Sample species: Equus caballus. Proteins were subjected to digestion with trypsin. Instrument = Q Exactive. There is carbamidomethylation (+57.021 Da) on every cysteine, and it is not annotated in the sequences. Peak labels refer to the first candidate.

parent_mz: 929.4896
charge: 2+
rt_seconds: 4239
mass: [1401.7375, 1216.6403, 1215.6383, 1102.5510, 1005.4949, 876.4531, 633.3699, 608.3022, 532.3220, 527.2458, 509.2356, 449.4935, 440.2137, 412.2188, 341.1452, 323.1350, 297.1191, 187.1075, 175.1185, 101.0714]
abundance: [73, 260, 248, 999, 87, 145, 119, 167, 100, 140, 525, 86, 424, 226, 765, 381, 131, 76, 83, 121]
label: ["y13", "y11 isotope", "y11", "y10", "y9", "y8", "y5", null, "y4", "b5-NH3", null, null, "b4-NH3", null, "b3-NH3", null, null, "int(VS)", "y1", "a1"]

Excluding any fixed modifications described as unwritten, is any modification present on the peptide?
Nope.

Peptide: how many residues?
Its length is 17 residues.

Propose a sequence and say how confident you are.
QTQVSVLPEGGETPLFR (0.99)